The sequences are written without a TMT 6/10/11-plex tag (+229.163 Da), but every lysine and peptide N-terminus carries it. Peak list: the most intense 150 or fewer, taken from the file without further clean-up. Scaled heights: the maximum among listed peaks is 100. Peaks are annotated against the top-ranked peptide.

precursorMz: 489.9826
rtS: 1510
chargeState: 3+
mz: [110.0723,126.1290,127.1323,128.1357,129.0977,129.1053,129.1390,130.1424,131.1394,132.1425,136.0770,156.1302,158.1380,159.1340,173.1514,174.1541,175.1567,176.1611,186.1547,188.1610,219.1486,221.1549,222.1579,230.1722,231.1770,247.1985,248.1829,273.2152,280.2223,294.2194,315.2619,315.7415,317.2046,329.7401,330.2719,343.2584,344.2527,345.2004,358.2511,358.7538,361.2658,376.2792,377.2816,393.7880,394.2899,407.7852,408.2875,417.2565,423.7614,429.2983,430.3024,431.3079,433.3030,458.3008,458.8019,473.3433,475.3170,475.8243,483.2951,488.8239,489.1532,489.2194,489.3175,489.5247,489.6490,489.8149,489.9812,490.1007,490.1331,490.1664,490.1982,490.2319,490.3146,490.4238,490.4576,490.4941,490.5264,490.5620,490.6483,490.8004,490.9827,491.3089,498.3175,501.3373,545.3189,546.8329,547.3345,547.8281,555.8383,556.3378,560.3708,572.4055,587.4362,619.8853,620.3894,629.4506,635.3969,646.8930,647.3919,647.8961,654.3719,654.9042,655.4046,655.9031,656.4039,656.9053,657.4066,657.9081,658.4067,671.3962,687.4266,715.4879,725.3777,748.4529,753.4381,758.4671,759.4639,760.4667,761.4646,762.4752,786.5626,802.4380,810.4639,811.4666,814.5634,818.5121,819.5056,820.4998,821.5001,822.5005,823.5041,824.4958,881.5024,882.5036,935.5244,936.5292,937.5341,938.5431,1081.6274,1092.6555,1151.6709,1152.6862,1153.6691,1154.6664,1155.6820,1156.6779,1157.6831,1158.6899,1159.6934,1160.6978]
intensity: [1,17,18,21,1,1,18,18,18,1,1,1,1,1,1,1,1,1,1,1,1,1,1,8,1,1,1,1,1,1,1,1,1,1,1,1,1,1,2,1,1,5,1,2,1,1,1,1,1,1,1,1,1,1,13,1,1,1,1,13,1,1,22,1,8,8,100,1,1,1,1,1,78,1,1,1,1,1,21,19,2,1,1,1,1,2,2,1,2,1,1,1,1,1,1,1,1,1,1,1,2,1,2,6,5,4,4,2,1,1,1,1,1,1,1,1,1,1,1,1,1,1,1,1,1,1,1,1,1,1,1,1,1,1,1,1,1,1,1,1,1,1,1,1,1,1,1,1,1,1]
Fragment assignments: y1 +K 376.2792 | y3 +YD 654.3719 | y4 +V 753.4381 | y5 +G 810.4639 | y6 +A 881.5024 | b1 +K 587.4362 | b1 2+ 294.2194 | b2 2+ +A 329.7401 | b3 +G 715.4879 | b3 2+ 358.2511 | b4 +V 814.5634 | b4 2+ 407.7852 | b6 +YD 1092.6555 | b6 2+ 546.8329 | a4 786.5626 | precursor 3+ 489.9812 | Y immonium 136.0770 | cleaved tag 230.1722 | reporter 126.1290 | reporter 127.1323 | reporter 128.1357 | reporter 129.1390 | reporter 130.1424 | reporter 131.1394 | reporter 13C 132.1425 | cleaved tag 13C 231.1770 | b3 2+ 13C 358.7538 | y1 13C 377.2816 | b4 2+ 13C 408.2875 | b6 2+ 13C 547.3345 | y5 13C 811.4666 | y6 13C 882.5036
Proposed peptide: KAGVYDK
Confidence in the match: 0.95
PTMs: only the fixed ones | Chemical formula: C59[13C]12H117N12[15N]3O17 | Monoisotopic mass: 1466.9065 Da | Precursor mass error: +13.2 ppm | Share of listed intensity explained: 48% | Bonds covered: 5 of 6 | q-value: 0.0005 | Measured neutral mass: 1466.926 Da | Order not fixed by the main ion series: Y5-D6

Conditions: The enzyme used for digestion was trypsin. Precursor fragmentation: HCD.